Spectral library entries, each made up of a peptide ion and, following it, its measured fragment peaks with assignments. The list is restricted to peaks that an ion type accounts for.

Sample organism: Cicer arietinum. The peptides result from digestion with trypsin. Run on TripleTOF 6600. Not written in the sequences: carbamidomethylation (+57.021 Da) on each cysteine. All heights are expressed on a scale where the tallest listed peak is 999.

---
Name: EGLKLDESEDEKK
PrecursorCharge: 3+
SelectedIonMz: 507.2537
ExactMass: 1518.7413
peakList:
  - [102.055, 484, "a1"]
  - [129.102, 698, "y1-H2O"]
  - [138.108, 107, "y2++"]
  - [171.114, 107, "int(GL)"]
  - [187.073, 107, "b2"]
  - [189.086, 161, "int(ES-CO)"]
  - [217.083, 269, "int(ES)"]
  - [242.186, 107, "int(LK)"]
  - [275.211, 215, "y2"]
  - [368.183, 376, "y6++"]
  - [519.276, 601, "y4"]
  - [523.318, 430, "b5-H2O"]
  - [630.297, 161, "y5-H2O"]
  - [638.355, 999, "b6-H2O"]
  - [648.322, 376, "y5"]
  - [687.327, 107, "b12++"]
  - [735.363, 503, "y6"]
  - [767.390, 603, "b7-H2O"]
  - [846.373, 54, "y7-H2O"]
  - [979.414, 45, "y8"]
  - [983.484, 45, "b9-H2O"]
  - [1092.490, 45, "y9"]
  - [1390.719, 141, "y12"]
Chance of being right: 99%

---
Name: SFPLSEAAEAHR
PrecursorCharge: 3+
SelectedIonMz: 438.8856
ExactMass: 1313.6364
peakList:
  - [120.078, 124, "imm. F"]
  - [207.112, 958, "a2"]
  - [217.081, 53, "int(SE)"]
  - [235.107, 230, "b2"]
  - [298.177, 71, "int(PLS)"]
  - [383.218, 196, "y3"]
  - [427.216, 63, "int(PLSE)"]
  - [435.706, 106, "y8++"]
  - [512.254, 159, "y4"]
  - [531.768, 71, "y10-H2O++"]
  - [540.773, 999, "y10++"]
  - [569.293, 73, "int(PLSEAA)"]
  - [583.293, 124, "y5"]
  - [654.329, 106, "y6"]
  - [783.381, 72, "y7"]
  - [870.410, 578, "y8"]
  - [983.476, 88, "y9"]
  - [1080.543, 473, "y10"]
Chance of being right: 99%

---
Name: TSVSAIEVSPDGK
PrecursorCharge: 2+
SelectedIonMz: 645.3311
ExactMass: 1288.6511
peakList:
  - [161.093, 238, "a2"]
  - [189.086, 285, "b2"]
  - [270.143, 143, "b3-H2O"]
  - [357.174, 95, "b4-H2O"]
  - [398.205, 143, "y4-H2O"]
  - [416.213, 523, "y4"]
  - [428.222, 95, "b5-H2O"]
  - [503.242, 455, "y5"]
  - [541.304, 95, "b6-H2O"]
  - [542.282, 95, "y11-H2O++"]
  - [584.305, 95, "y6-H2O"]
  - [602.320, 190, "y6"]
  - [670.327, 95, "b7-H2O"]
  - [688.341, 143, "b7"]
  - [731.364, 442, "y7"]
  - [844.439, 859, "y8"]
  - [915.482, 476, "y9"]
  - [984.496, 95, "y10-H2O"]
  - [1002.510, 999, "y10"]
  - [1101.571, 193, "y11"]
Chance of being right: 99%